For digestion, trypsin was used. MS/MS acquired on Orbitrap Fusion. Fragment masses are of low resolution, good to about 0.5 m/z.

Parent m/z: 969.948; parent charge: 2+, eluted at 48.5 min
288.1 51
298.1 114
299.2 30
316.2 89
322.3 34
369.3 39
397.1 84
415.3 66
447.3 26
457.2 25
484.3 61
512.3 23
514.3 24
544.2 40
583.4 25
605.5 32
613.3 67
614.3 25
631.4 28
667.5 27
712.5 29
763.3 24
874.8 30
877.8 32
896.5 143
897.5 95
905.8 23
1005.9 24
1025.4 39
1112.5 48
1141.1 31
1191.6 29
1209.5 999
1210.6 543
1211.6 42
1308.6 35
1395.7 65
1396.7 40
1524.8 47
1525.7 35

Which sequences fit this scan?
EWVESVPSEPNSFEFR
Match confidence: confident, 99%

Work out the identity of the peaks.
1209.5,y10
1210.6,y10 M+1
896.5,y7
298.1,b2-18
897.5,y7 M+1
316.2,b2
397.1,b3-18
613.3,b5-18
415.3,b3
1395.7,y12
288.1,a2
1524.8,y13
544.2,b4
1396.7,y12 M+1
1308.6,y11
1525.7,y13 M+1
322.3,y2
605.5,y10^2+
1191.6,y10-18
712.5,b6-18
631.4,b5
667.5,y5-18

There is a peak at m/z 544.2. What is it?
m/z 544.2 is b4: the first 4 residues (EWVE), charge 1+.

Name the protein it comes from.
16S rRNA processing protein RimM family (C24_LOCUS24707, A0A5S9YCN4), residues 615 to 630; the same sequence is also encoded elsewhere (other genes: 3).

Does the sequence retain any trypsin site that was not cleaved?
No.

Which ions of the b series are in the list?
b2, b3, b4 and b5.